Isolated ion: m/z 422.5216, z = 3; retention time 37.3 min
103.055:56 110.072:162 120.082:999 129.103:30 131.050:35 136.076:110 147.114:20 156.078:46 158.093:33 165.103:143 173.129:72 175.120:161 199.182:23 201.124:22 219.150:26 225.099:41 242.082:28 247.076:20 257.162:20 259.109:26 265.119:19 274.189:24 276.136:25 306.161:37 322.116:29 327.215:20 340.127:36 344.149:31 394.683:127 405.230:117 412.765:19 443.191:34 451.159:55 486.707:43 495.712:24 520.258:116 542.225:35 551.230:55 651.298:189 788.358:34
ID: FQSN[Deamidated]HMDMVR
Estimated probability: 0.99
Modified residues: deamidation on N4
Error: +8.0 ppm
Explained intensity: 72%
Bonds covered: 7 of 9
Protein's organism: Homo sapiens
Measured neutral mass: 1264.543 Da
Order taken from the database: F1-Q2, S3-N4
Fragment annotation: 110.072 = Imm-H, 120.082 = Imm-F, 158.093 = y1-NH3, 175.120 = y1, 247.076 = int MD, 257.162 = y2-NH3, 259.109 = b2-NH3, 274.189 = y2, 276.136 = b2, 322.116 = int SN[Deamidated]H-H2O, 340.127 = int SN[Deamidated]H, 394.683 = y6++, 405.230 = y3, 443.191 = y7-H2O++, 486.707 = y8-H2O++, 495.712 = y8++, 520.258 = y4, 551.230 = y9-NH3++, 651.298 = y5, 788.358 = y6

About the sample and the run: Sample species: Homo sapiens. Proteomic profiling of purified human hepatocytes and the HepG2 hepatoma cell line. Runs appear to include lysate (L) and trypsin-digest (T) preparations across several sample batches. Sample details: method: Q Exactive, LC-MS/MS. Proteolysis: trypsin. Tandem mass spectra were obtained by HCD.